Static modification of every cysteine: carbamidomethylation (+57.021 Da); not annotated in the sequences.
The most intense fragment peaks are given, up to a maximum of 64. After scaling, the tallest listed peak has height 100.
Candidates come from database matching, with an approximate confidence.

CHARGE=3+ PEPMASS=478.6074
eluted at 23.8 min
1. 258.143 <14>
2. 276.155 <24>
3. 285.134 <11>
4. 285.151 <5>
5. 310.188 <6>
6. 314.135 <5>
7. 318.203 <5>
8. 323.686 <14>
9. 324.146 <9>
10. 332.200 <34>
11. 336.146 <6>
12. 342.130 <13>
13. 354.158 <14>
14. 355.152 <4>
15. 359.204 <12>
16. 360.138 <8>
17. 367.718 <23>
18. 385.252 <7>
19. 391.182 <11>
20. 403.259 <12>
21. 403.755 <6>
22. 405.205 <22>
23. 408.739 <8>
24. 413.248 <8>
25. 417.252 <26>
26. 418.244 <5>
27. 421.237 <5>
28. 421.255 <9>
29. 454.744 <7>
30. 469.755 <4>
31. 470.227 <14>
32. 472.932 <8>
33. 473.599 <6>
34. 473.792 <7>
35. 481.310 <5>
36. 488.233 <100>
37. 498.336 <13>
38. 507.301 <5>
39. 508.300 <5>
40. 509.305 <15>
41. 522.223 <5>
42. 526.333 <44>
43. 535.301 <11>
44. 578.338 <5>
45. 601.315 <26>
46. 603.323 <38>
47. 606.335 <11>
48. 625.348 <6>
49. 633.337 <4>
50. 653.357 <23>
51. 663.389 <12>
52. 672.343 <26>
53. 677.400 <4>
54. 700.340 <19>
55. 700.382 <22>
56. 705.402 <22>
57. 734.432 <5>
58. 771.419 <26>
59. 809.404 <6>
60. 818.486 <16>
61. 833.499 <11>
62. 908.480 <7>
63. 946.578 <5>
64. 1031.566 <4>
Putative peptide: KGGGILHAVIPDEK - firm, 99%
Molecular formula: C64H108N18O19; Mass error: -2.4 ppm; Cleavages seen: 9 of 13; From protein: Taurine catabolism dioxygenase TauD (SAMN02927916_1255, A0ABY0LG95); Stretches of unproven order: G2-I5, E13-K14
Peak assignments: 258.143 (y2-H2O), 276.155 (y2), 323.686 (b7-NH3^2+), 332.200 (b7^2+), 342.130 (int PDE), 359.204 (b8-NH3^2+), 367.718 (b8^2+), 385.252 (a5), 391.182 (y3), 408.739 (b9-NH3^2+), 413.248 (b5), 417.252 (b9^2+), 421.255 (int GILH), 454.744 (y8^2+), 470.227 (y4-H2O), 472.932 (precursor-NH3^3+), 473.792 (b10^2+), 488.233 (y4), 498.336 (a6), 509.305 (b6-NH3), 526.333 (b6), 601.315 (y5), 653.357 (y13^2+), 663.389 (b7), 700.382 (y6), 734.432 (b8), 771.419 (y7), 833.499 (b9), 908.480 (y8), 946.578 (b10)

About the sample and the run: Organism: Flavobacterium sp. F52. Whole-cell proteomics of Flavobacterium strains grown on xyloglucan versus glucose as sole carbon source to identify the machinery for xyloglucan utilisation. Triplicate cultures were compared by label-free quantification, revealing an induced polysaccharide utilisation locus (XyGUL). Experimental condition: strain: DSM2064 (UW101); material: whole cells; medium: minimal A medium with xyloglucan. The digest was prepared with trypsin. Acquisition was done on Orbitrap Fusion.